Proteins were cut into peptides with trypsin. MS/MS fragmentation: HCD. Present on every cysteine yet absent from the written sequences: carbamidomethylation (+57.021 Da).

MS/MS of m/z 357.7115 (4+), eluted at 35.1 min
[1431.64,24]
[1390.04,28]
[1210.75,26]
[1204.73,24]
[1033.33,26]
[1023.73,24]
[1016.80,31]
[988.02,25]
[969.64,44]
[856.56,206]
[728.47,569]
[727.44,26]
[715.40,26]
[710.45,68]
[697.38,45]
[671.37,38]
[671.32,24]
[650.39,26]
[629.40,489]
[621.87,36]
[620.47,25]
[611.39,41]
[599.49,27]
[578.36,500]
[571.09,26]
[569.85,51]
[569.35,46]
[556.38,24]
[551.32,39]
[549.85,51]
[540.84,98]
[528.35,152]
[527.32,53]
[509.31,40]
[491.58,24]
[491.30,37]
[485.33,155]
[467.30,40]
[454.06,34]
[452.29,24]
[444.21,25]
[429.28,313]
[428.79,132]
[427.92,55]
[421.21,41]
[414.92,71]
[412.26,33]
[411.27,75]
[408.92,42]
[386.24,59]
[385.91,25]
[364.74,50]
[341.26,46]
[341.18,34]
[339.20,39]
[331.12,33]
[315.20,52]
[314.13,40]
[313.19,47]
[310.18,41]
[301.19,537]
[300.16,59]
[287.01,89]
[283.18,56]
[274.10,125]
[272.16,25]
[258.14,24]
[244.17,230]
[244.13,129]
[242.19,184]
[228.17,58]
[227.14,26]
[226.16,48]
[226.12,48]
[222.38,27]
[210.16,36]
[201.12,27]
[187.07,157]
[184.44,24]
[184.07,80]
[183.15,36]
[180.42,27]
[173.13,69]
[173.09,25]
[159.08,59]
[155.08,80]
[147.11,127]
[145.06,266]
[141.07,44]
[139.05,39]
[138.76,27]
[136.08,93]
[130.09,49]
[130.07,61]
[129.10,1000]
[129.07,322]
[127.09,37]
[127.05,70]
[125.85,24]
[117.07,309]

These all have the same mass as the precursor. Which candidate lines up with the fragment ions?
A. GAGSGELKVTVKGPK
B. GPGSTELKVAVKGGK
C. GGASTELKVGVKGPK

A; GAGSGELKVTVKGPK. Ion matches (b and y): 20 for A, 2 for B and 9 for C.

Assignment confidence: secure, 99%
Marked peaks: y1 147.11, y2 244.17, y3 301.19, y4 429.28, y5 528.35, y6 629.40, y6++ 315.20, y7 728.47, y7++ 364.74, y8 856.56, y8++ 428.79, y9 969.64, y9++ 485.33, y10++ 549.85, y11++ 578.36, y11+++ 385.91, y12++ 621.87, y12+++ 414.92, y13++ 650.39, b2 129.07, y1-H2O 129.10, y1-NH3 130.09, y2-H2O 226.16, y2-NH3 227.14, y3-H2O 283.18, y4-H2O 411.27, y4-NH3 412.26, y6-H2O 611.39, y7-H2O 710.45, y10-H2O++ 540.84, y11-H2O++ 569.35, int GS-CO 117.07, int GS-H2O 127.05, int GP-CO 127.09, int GS 145.06, int GP 155.08, int GE-CO 159.08, int VT-CO 173.13, int GE 187.07, int VT 201.12, int KV 228.17, int LK 242.19, int SGE 274.10, int GEL 300.16, int GSGE 331.12, int LKV 341.26, int TVKG 386.24, y11-H2O++ iso1 569.85